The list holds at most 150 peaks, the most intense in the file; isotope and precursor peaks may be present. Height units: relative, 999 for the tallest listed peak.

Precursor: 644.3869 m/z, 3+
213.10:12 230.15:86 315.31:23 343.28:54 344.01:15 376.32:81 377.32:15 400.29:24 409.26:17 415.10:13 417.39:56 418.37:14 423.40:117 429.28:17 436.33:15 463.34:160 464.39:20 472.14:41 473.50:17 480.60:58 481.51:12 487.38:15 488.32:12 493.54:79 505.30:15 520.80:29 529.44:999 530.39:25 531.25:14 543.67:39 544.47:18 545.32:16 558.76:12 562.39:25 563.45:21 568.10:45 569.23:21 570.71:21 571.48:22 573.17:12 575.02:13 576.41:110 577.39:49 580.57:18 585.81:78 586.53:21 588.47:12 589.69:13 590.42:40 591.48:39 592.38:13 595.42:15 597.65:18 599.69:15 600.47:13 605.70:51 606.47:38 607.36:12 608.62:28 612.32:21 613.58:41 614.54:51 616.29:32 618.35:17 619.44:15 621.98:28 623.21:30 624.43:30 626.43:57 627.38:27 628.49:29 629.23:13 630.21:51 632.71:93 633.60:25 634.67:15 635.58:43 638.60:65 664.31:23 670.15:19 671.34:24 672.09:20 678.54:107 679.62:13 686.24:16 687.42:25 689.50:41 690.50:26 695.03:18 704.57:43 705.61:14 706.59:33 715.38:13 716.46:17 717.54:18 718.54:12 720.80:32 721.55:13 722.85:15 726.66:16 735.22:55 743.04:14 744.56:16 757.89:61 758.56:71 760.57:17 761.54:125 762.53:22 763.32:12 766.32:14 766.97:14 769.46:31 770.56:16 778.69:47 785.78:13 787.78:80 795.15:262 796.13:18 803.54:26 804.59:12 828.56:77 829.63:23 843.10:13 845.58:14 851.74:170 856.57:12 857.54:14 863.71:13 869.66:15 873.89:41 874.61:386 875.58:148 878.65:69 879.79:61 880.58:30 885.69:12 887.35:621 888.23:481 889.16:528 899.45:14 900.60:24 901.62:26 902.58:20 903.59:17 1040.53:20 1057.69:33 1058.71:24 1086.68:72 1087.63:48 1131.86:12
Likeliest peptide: [TMT6plex]-LGW[Trp->Kynurenin]VRPDLGQLSK[TMT6plex]
Confidence: probable, 90%
Mods: a TMT 6/10/11-plex tag on the N-terminus, oxidation to kynurenine on W3 and a TMT 6/10/11-plex tag on K13 | Formula: C82[13C]8H149N21[15N]2O23 | Monoisotopic mass: 1930.1406 Da | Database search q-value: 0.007 | Protein match: NADH dehydrogenase [ubiquinone] 1 alpha subcomplex subunit 8 (Ndufa8, Q9DCJ5) | Organism: Mus musculus | Order not shown by the fragments: P6-D7
Fragment matches: 315.31 a1, 343.28 b1, 376.32 y1, 377.32 y1 M+1, 400.29 b2, 423.40 b5²⁺, 463.34 y2, 464.39 y2 M+1, 529.44 b7²⁺, 562.39 a3, 576.41 y3, 577.39 y3 M+1, 590.42 b3, 621.98 y9²⁺, 678.54 b10²⁺, 687.42 y4-NH3, 689.50 b4, 704.57 y4, 705.61 y4 M+1, 761.54 y5, 762.53 y5 M+1, 795.15 y12²⁺, 828.56 b5-NH3, 829.63 b5-NH3 M+1, 874.61 y6, 875.58 y6 M+1, 1057.69 b7, 1058.71 b7 M+1, 1086.68 y8, 1087.63 y8 M+1

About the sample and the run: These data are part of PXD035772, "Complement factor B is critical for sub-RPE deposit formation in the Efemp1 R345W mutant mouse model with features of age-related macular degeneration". Sample: Mus musculus. Peptides were produced with trypsin as the protease. The instrument in this experiment was Orbitrap Fusion Lumos; ions were fragmented by CID. Low-resolution MS/MS; allow 0.5 m/z on fragment masses.